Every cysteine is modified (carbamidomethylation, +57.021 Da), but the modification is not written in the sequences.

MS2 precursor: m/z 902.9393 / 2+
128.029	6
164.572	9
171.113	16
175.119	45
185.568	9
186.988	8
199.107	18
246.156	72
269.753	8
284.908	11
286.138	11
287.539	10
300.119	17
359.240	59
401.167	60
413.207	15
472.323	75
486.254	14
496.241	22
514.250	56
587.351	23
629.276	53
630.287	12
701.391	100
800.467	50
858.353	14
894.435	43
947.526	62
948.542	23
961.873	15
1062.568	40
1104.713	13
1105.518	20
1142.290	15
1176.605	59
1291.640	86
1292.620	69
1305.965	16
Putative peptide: TPSDIDNDFVNDIIAR, very high, 99%
Calculated mass: 1803.8639 Da
Protein's organism: Homo sapiens
Ion assignments: 171.113 (a2), 175.119 (y1), 199.107 (b2), 246.156 (y2), 286.138 (b3), 300.119 (int(PSD)), 359.240 (y3), 401.167 (b4), 472.323 (y4), 486.254 (a5), 496.241 (b5-H2O), 514.250 (b5), 587.351 (y5), 629.276 (b6), 701.391 (y6), 800.467 (y7), 858.353 (b8), 894.435 (prec-NH3²⁺), 947.526 (y8), 1062.568 (y9), 1176.605 (y10), 1291.640 (y11)

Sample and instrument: The analysed material came from Homo sapiens. The method of fragmentation was HCD.